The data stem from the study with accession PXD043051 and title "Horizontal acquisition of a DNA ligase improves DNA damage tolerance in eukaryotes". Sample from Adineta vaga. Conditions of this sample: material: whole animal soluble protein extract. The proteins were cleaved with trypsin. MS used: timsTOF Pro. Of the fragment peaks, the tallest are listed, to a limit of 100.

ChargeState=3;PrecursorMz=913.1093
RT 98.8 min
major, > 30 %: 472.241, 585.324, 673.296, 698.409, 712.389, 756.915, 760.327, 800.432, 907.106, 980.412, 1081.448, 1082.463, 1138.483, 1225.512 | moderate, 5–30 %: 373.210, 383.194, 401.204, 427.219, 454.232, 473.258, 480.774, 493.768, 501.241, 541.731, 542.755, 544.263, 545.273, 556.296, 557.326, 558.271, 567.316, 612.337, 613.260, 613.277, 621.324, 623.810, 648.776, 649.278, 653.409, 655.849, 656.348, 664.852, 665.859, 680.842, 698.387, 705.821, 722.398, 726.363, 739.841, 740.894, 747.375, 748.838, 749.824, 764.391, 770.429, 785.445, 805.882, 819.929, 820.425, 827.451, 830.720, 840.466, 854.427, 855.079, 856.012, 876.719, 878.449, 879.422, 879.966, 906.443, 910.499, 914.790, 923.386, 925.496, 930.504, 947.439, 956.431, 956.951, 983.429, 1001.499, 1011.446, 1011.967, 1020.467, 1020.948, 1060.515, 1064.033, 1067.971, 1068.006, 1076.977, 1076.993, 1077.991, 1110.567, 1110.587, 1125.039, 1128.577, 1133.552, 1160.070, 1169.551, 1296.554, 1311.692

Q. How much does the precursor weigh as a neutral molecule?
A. The calculation (m/z − 1.00728) × 3 returns 2736.306 Da.

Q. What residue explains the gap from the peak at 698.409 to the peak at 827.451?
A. Gap of 129.042 observed, consistent with residue mass 129.043 for glutamate (E).

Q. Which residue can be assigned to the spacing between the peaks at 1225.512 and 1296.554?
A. Subtraction gives 71.042, which matches the residue mass of alanine (A) (71.037).

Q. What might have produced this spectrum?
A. SALEALLEDSVISLASGTGYSN[Deamidated]GYYR (firm, 99%)

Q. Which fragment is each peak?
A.
mz,ion
585.324,b6+
760.327,y6+
673.296,y5+
698.409,b7+
980.412,y8+
1225.512,y11+
472.241,b5+
1138.483,y10+
907.106,p-H2O+++
1081.448,y9+
557.326,a6+
1068.006,y20-H2O++
401.204,b4+
1296.554,y12+
923.386,y7+
827.451,b8+
558.271,y4+
1133.552,y21++
567.316,b6-H2O+
1110.567,b11-H2O+
1128.577,b11+
1020.467,y19++
1125.039,y21-NH3++
648.776,y12++
613.260,y11++
1011.446,y19-H2O++
1076.993,y20++
748.838,y14++
1160.070,y22-H2O++
947.439,y18-NH3++
501.241,y3+
739.841,y14-H2O++
383.194,b4-H2O+
373.210,a4+
454.232,b5-H2O+

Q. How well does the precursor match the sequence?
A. m/z calculated: 913.1116. Resulting error: -2.5 ppm.

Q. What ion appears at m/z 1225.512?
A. The ion observed at m/z 1225.512 is y11+. It represents the last 11 residues (SGTGYSNGYYR), charge 1+.

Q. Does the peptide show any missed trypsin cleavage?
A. It has none.

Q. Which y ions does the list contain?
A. y3, y4, y5, y6, y7, y8, y9, y10, y11, y12, y14, y19, y20 and y21.